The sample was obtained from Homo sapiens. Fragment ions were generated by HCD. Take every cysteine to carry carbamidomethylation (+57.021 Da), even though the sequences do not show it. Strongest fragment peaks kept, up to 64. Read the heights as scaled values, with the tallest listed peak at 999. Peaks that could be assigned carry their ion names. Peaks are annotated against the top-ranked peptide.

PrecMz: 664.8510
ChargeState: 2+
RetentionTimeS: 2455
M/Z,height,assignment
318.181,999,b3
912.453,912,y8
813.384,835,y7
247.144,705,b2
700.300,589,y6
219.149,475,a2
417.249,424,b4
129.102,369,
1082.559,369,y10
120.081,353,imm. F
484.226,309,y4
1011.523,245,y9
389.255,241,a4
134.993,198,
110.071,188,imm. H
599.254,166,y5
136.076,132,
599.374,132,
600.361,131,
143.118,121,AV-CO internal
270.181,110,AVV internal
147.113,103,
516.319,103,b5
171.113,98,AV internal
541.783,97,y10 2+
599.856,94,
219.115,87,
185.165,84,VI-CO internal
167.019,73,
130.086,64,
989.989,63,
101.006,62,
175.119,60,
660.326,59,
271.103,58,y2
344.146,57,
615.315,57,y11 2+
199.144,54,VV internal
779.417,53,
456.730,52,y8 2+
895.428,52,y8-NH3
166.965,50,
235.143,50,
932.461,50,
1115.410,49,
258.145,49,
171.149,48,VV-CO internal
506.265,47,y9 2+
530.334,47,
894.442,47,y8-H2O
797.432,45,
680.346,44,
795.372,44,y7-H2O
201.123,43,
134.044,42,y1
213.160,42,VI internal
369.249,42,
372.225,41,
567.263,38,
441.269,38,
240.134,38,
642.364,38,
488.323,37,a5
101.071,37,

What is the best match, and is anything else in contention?
VFAVVITDGRHD, almost certain

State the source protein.
Collagen alpha-2(VI) chain (COL6A2, P12110), residues 725 to 736.

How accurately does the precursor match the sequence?
From the calculated m/z, 664.8515, an error of -0.8 ppm follows.

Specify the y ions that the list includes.
y1, y2, y4, y5, y6, y7, y8, y9, y10 and y11.